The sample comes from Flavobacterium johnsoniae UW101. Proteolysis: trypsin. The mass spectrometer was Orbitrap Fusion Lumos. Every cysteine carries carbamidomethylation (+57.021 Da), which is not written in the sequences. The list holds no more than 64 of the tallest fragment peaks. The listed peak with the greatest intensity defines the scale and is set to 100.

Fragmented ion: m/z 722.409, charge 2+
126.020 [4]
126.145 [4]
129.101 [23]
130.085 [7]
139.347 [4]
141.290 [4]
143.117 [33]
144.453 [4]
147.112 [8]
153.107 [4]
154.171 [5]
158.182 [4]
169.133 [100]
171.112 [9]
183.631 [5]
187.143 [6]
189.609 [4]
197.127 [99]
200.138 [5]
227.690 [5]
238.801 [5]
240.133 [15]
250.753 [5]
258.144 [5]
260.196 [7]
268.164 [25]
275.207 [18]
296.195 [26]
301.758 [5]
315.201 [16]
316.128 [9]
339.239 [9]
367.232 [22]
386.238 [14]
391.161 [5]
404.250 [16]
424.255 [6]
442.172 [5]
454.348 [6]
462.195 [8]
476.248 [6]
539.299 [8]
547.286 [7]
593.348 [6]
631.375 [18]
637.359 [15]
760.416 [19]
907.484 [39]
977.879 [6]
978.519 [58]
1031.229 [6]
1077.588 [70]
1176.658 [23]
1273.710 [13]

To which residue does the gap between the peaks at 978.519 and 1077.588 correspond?
The residue matching the gap of 99.069 is valine (V), residue mass 99.068.

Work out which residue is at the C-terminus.
Residue: lysine (K).

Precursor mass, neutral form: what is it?
1442.803 Da, i.e. (m/z − 1.00728) × 2.

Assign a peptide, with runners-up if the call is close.
GLPVVAFENIEKK
Confidence: 0.99
Also possible: none found

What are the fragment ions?
int(PV-CO) 169.133
int(PV) 197.127
y9 1077.588
y8 978.519
y7 907.484
a2 143.117
int(PVV) 296.195
b3 268.164
y10 1176.658
y1-H2O 129.101
b4 367.232
y6 760.416
y2 275.207
y5 631.375
y3 404.250
int(EK-H2O) 240.133
y11++ 637.359
y3-H2O 386.238
y11 1273.710
a4 339.239
b2 171.112
int(AFEN) 462.195
y1 147.112
y9++ 539.299
y1-NH3 130.085
int(EK) 258.144
int(FEN) 391.161

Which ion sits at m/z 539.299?
The annotation at m/z 539.299 is y9++, which stands for the last 9 residues (VAFENIEKK), charge 2+.